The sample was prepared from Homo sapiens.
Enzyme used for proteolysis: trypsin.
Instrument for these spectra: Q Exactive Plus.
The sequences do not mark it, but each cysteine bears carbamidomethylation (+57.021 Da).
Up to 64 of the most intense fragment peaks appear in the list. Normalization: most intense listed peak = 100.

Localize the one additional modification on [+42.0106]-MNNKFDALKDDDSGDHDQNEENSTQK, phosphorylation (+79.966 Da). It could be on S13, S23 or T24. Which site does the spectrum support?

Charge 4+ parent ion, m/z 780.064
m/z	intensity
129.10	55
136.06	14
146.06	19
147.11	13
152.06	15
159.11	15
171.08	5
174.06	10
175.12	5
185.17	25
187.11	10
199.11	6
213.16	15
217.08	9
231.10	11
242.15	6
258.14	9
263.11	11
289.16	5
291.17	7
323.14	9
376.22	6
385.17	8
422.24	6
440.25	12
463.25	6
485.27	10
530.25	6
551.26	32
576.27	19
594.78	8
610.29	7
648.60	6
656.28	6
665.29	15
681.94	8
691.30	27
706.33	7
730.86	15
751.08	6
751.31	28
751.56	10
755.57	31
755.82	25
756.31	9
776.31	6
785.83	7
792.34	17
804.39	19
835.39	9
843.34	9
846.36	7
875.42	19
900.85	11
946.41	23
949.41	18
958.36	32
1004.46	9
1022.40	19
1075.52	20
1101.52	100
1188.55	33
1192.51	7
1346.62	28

Compatible with y11 2+ at 665.29, y13 2+ at 751.31 and y8 at 949.41: S13. Not compatible: S23. With the modification on S13 there is a fit to y11 2+ at 665.29, y13 2+ at 751.31 and y8 at 949.41; with it on T24 there is not. S13 is the site: [+42.0106]-MNNKFDALKDDDS[+79.9663]GDHDQNEENSTQK.

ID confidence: 99%
Peaks accounted for:
m/z 129.10: y1-H2O
m/z 958.36: y17-H3PO4 2+
m/z 755.57: p-H3PO4 4+
m/z 751.31: y13 2+
m/z 755.82: p-H3PO4 4+ isotope
m/z 1022.40: y18-H3PO4 2+
m/z 146.06: a1
m/z 949.41: y8
m/z 792.34: b6
m/z 665.29: y11 2+
m/z 147.11: y1
m/z 900.85: y16-H3PO4 2+
m/z 174.06: b1
m/z 835.39: y7
m/z 258.14: y2-NH3
m/z 843.34: y15-H3PO4 2+
m/z 706.33: y6
m/z 1192.51: y10
m/z 846.36: b7-NH3
m/z 610.29: b10 2+
m/z 785.83: y14-H3PO4 2+
m/z 656.28: y11-H2O 2+
m/z 376.22: y3
m/z 463.25: y4
m/z 530.25: b4